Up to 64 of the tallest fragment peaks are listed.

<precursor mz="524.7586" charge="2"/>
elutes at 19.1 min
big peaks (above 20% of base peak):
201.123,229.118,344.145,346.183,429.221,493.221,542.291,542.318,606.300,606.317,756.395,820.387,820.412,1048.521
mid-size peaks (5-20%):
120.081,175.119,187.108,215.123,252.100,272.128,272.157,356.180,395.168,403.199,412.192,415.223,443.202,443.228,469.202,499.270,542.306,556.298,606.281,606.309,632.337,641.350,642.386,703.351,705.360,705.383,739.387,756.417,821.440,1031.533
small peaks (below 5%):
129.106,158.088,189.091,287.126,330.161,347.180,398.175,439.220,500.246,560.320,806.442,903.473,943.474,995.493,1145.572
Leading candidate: DIDVIM[+15.9949]GGGR (99%)
Mods: oxidation on M6; Formula: C42H73N13O16S; Monoisotopic mass: 1047.5019 Da; Precursor mass error: +0.7 ppm; Explained intensity: 51%; Bond coverage: 6 of 9
Ion assignments: 201.123 = a2, 344.145 = b3, 229.118 = b2, 820.387 = y8, 756.395 = y8-64, 493.221 = y5, 606.300 = y6, 429.221 = y5-64, 346.183 = y4, 705.360 = y7, 542.306 = y6-64, 556.298 = b5, 175.119 = y1

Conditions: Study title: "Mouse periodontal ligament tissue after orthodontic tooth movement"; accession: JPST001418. The material is from Mus musculus. Proteins were cut into peptides with trypsin. Tandem mass spectra were obtained on TripleTOF 5600.